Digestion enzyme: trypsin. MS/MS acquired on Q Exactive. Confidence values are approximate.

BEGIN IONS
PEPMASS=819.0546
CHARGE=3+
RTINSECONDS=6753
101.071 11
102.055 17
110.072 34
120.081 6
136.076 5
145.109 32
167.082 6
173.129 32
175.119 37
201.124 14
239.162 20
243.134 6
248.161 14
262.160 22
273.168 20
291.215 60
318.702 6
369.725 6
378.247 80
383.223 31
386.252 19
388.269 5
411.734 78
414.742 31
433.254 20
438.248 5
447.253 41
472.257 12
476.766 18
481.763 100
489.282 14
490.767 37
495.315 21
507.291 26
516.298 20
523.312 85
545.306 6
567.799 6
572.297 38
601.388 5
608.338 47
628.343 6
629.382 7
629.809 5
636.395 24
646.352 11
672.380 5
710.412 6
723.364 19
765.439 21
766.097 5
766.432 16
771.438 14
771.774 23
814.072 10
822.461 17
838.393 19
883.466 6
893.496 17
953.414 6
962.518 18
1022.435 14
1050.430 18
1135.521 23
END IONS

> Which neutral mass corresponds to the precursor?
2454.142 Da, i.e. (m/z − 1.00728) × 3.

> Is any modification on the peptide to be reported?
Yes (an iTRAQ 4-plex tag on the N-terminus, phosphorylation on S12 and an iTRAQ 4-plex tag on K19).

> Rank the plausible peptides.
[+144.1021]-QLHIEGASLELS[+79.9663]DDDTESK[+144.1021]
Certainty: 95%
Also possible: none found

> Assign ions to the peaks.
- immonium Q, 101.071
- immonium E, 102.055
- immonium H, 110.072
- tag ion, 145.109
- SL-CO internal, 173.129
- SL internal, 201.124
- IE internal, 243.134
- b3²⁺, 262.160
- b1, 273.168
- y1, 291.215
- b4²⁺, 318.702
- y2, 378.247
- b5²⁺, 383.223
- b2, 386.252
- b6²⁺, 411.734
- b7-H2O²⁺, 438.248
- b7²⁺, 447.253
- b8-H2O²⁺, 481.763
- y3-H2O, 489.282
- b8²⁺, 490.767
- a3, 495.315
- y3, 507.291
- b3, 523.312
- y4, 608.338
- b4, 636.395
- y5, 723.364
- b5, 765.439
- b6, 822.461
- y6, 838.393
- b7, 893.496
- y7, 953.414
- b8-H2O, 962.518
- y8-H3PO4, 1022.435
- y9-H3PO4, 1135.521